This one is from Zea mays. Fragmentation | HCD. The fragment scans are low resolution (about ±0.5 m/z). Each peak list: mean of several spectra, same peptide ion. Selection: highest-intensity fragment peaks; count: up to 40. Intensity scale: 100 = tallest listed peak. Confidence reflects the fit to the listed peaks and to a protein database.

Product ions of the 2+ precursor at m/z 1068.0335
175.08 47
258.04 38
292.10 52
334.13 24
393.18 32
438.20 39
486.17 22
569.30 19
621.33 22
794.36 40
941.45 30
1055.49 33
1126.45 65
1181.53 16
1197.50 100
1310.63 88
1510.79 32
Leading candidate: FGSFWTVIAANFLNEYQK (confidence 99%)
Modifications: none
Elemental formula: C103H143N23O27
Calculated monoisotopic mass: 2134.0524 Da
Explained intensity: 69%
Cleavages seen: 9 of 17
Stretches of unproven order: F1-S3, F4-W5, T6-V7, L13-E15, Y16-K18
Ions assigned:
175.08 47 unassigned
258.04 38 unassigned
292.10 52 b3+
334.13 24 unassigned
393.18 32 unassigned
438.20 39 y3+
486.17 22 unassigned
569.30 19 unassigned
621.33 22 unassigned
794.36 40 y6+
941.45 30 y7+
1055.49 33 y8+
1126.45 65 y9+
1181.53 16 unassigned
1197.50 100 y10+
1310.63 88 y11+
1510.79 32 y13+